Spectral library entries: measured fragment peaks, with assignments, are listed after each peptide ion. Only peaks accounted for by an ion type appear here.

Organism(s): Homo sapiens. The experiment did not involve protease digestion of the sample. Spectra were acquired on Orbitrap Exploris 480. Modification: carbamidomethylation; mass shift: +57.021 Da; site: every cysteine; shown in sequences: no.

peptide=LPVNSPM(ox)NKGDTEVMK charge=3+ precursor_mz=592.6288
102.055	3	E immonium
104.053	5	M immonium
129.102	18	y1-18
130.087	5	y1-17
147.113	13	y1
169.134	21	internal PV-28
183.149	14	a2
197.129	11	internal PV
202.083	1	internal NS
211.145	15	b2
214.120	2	internal VN
260.144	1	y2-18
278.154	10	y2
310.212	3	b3
311.172	4	internal PVN
377.223	4	y3
398.203	4	internal PVNS
424.256	2	b4
454.231	1	y8^2
506.263	1	y4
511.283	2	b5
554.933	100	y15^3
571.296	6	prec-64^3
585.283	1	b11^2
586.621	3	prec-18^3
586.953	5	prec-17^3
601.302	4	y11-64^2
607.314	5	y5
633.298	19	y11^2
642.288	1	internal PVNSPM(ox)
644.812	4	y12-64^2
668.304	2	y12-17^2
676.814	14	y12^2
691.332	1	b13-18^2
700.330	3	b13^2
701.836	10	y13-64^2
722.344	2	y6
724.828	4	y13-18^2
725.327	8	y13-17^2
733.836	43	y13^2
749.872	2	b14^2
751.370	9	y14-64^2
755.375	2	b7
774.364	2	y14-18^2
774.857	4	y14-17^2
779.362	16	y7
783.370	38	y14^2
799.898	9	y15-64^2
822.894	1	y15-18^2
831.896	27	y15^2
907.461	2	y8
1021.503	3	y9
1201.591	1	y11-64
1265.581	2	y11
ID confidence: secure, 99%